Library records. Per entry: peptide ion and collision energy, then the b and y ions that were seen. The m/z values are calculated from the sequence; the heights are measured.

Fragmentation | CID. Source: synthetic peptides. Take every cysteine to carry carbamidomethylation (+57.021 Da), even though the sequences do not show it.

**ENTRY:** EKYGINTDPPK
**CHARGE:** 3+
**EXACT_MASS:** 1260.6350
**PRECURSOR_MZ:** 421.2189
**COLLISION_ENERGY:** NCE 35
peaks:
129.58 (0.020) "b2++"
147.11 (0.030) "y1"
171.11 (0.040) "y3++"
228.63 (0.070) "y4++"
244.17 (0.080) "y2"
258.14 (0.020) "b2"
279.15 (0.530) "y5++"
296.16 (0.020) "b5++"
336.17 (0.340) "y6++"
341.22 (1.000) "y3"
353.18 (0.200) "b6++"
392.71 (0.110) "y7++"
403.71 (0.380) "b7++"
421.21 (0.020) "b3"
456.25 (0.360) "y4"
461.22 (0.370) "b8++"
478.23 (0.020) "b4"
502.76 (0.110) "y9++"
509.75 (0.270) "b9++"
557.29 (0.840) "y5"
558.27 (0.270) "b10++"
566.80 (0.040) "y10++"
591.31 (0.050) "b5"
671.34 (0.030) "y6"
705.36 (0.140) "b6"
806.40 (0.010) "b7"

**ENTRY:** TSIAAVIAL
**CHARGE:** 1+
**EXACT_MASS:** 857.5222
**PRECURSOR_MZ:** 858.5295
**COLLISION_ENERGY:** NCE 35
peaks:
415.29 (0.027) "y4"
444.25 (0.041) "b5"
486.33 (0.027) "y5"
543.31 (0.459) "b6"
557.37 (0.095) "y6"
656.40 (0.757) "b7"
670.45 (0.081) "y7"
727.43 (1.000) "b8"
757.48 (0.027) "y8"

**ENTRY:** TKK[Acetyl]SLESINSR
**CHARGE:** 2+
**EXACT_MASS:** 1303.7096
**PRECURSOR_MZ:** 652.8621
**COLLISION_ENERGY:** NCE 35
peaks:
230.15 (0.110) "b2"
262.15 (0.060) "y2"
300.69 (0.010) "b5++"
353.18 (0.030) "y6++"
365.21 (0.020) "b6++"
376.19 (0.280) "y3"
400.26 (0.360) "b3"
409.72 (0.010) "y7++"
465.27 (0.030) "b8++"
487.29 (0.080) "b4"
489.28 (0.120) "y4"
522.29 (0.040) "b9++"
538.29 (0.130) "y9++"
565.81 (0.050) "b10++"
576.31 (0.380) "y5"
600.37 (0.180) "b5"
602.34 (0.180) "y10++"
705.35 (0.320) "y6"
729.41 (0.130) "b6"
816.45 (0.070) "b7"
818.44 (0.230) "y7"
905.47 (1.000) "y8"
929.53 (0.170) "b8"
1043.57 (0.060) "b9"
1075.57 (0.950) "y9"
1130.61 (0.060) "b10"

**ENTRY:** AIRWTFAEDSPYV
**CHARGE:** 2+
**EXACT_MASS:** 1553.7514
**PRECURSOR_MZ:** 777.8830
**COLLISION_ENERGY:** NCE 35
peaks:
281.15 (0.040) "y2"
341.23 (0.080) "b3"
378.20 (0.460) "y3"
465.23 (0.130) "y4"
527.31 (0.050) "b4"
545.77 (0.020) "b9++"
580.26 (0.110) "y5"
589.29 (0.060) "b10++"
628.36 (0.210) "b5"
637.81 (0.160) "b11++"
685.82 (0.030) "y11++"
709.30 (0.130) "y6"
719.34 (0.480) "b12++"
742.36 (0.020) "y12++"
846.46 (0.280) "b7"
927.41 (0.120) "y8"
975.50 (0.300) "b8"
1028.46 (0.050) "y9"
1090.53 (0.280) "b9"
1177.56 (1.000) "b10"
1214.54 (0.100) "y10"
1370.64 (0.020) "y11"

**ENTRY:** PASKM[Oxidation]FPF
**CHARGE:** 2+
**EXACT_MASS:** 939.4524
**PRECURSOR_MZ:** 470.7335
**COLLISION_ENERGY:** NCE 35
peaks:
166.09 (0.191) "y1"
169.10 (0.132) "b2"
256.13 (0.029) "b3"
263.14 (0.588) "y2"
339.67 (0.074) "b6++"
343.17 (0.029) "y5++"
384.22 (0.074) "b4"
388.19 (0.618) "b7++"
410.21 (0.103) "y3"
422.21 (0.044) "y7++"
531.26 (0.044) "b5"
557.24 (0.029) "y4"
678.33 (1.000) "b6"
685.34 (0.044) "y5"
772.37 (0.515) "y6"
775.38 (0.294) "b7"
843.41 (0.206) "y7"

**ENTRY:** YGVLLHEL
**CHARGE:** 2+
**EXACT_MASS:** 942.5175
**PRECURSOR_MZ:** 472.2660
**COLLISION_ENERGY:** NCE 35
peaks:
221.09 (0.450) "b2"
261.14 (0.020) "y2"
320.16 (0.430) "b3"
362.22 (0.190) "y6++"
398.20 (0.290) "y3"
406.72 (0.130) "b7++"
433.24 (0.170) "b4"
511.29 (0.570) "y4"
546.33 (0.090) "b5"
624.37 (1.000) "y5"
683.39 (0.080) "b6"
723.44 (0.350) "y6"
780.46 (0.230) "y7"
812.43 (0.070) "b7"

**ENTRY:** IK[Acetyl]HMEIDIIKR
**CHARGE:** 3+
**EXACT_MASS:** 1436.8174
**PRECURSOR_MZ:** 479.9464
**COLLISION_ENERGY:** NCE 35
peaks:
175.12 (0.030) "y1"
265.19 (0.090) "y4++"
284.20 (0.130) "b2"
303.21 (0.050) "y2"
322.71 (0.040) "y5++"
341.17 (0.060) "b5++"
379.25 (0.100) "y6++"
397.72 (0.030) "b6++"
416.30 (0.100) "y3"
421.26 (0.050) "b3"
443.77 (0.020) "y7++"
455.23 (0.090) "b7++"
509.29 (0.110) "y8++"
511.77 (0.020) "b8++"
529.38 (0.060) "y4"
552.30 (0.010) "b4"
577.82 (1.000) "y9++"
644.41 (0.100) "y5"
662.87 (0.180) "y10++"
681.34 (0.090) "b5"
757.49 (0.030) "y6"
794.42 (0.020) "b6"
886.54 (0.030) "y7"
909.45 (0.060) "b7"
1022.53 (0.010) "b8"

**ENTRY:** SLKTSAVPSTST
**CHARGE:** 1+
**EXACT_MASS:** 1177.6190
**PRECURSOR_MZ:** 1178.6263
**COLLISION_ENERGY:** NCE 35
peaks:
430.27 (0.020) "b4"
492.23 (0.160) "y5"
517.30 (0.020) "b5"
588.34 (0.060) "b6"
591.30 (0.070) "y6"
687.40 (1.000) "b7"
749.37 (0.020) "y8"
784.46 (0.030) "b8"
850.42 (0.020) "y9"
871.49 (0.040) "b9"
972.54 (0.140) "b10"
978.51 (0.090) "y10"
1059.57 (0.170) "b11"

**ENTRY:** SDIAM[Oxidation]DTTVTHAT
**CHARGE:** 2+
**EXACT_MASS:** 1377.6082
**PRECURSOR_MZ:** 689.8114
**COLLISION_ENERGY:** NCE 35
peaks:
315.17 (0.060) "y6++"
316.15 (0.240) "b3"
328.16 (0.140) "y3"
387.19 (0.180) "b4"
429.21 (0.450) "y4"
496.72 (0.040) "y9++"
528.28 (0.420) "y5"
532.24 (0.230) "y10++"
534.22 (0.280) "b5"
588.78 (0.720) "y11++"
594.76 (0.180) "b11++"
629.33 (0.370) "y6"
630.28 (1.000) "b12++"
646.30 (0.070) "y12++"
649.25 (0.320) "b6"
730.37 (0.310) "y7"
750.30 (0.190) "b7"
845.40 (0.660) "y8"
851.35 (0.180) "b8"
950.41 (0.240) "b9"
992.44 (0.610) "y9"
1051.46 (0.110) "b10"
1063.47 (0.730) "y10"
1176.56 (0.040) "y11"
1188.52 (0.040) "b11"
1259.56 (0.010) "b12"

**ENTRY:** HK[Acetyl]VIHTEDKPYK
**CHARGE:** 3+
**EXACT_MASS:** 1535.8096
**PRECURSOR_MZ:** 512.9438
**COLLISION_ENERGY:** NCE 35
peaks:
147.11 (0.010) "y1"
155.59 (0.030) "y2++"
260.67 (0.030) "b4++"
308.17 (0.270) "b2"
310.18 (0.040) "y2"
329.20 (0.370) "b5++"
379.72 (0.240) "b6++"
390.20 (0.050) "y6++"
407.24 (0.260) "b3"
440.72 (0.300) "y7++"
444.24 (0.130) "b7++"
520.32 (0.260) "b4"
535.32 (0.330) "y4"
565.80 (0.160) "b9++"
614.33 (0.070) "b10++"
615.33 (0.160) "y10++"
650.35 (0.110) "y5"
657.38 (0.220) "b5"
695.86 (1.000) "b11++"
700.38 (0.220) "y11++"
758.43 (0.010) "b6"
779.39 (0.130) "y6"
880.44 (0.260) "y7"
887.47 (0.020) "b7"
1002.50 (0.040) "b8"
1017.50 (0.020) "y8"
1130.58 (0.030) "y9"